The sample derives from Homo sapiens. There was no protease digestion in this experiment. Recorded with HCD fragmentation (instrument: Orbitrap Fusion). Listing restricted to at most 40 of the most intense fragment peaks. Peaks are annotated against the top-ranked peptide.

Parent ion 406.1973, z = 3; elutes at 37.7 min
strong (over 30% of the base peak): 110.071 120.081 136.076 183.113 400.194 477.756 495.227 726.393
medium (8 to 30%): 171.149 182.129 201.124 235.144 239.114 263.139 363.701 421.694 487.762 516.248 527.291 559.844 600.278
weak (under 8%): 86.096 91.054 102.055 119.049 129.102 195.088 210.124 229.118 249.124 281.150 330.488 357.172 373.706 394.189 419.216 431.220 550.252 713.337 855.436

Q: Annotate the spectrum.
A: 281.150 -> y2 +YV | 713.337 -> y6 | 357.172 -> y6^2 | 421.694 -> y7^2 +E | 495.227 -> y8^2 +F | 330.488 -> y8^3 | 400.194 -> b7^2 | 550.252 -> b9^2 +HY | 263.139 -> y2-18 | 210.124 -> b2-18 | 195.088 -> internal GH | 239.114 -> internal HT | 102.055 -> imm E | 110.071 -> imm H | 120.081 -> imm F | 136.076 -> imm Y

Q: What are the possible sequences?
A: QVFEGHTHYV
Conf.: 99%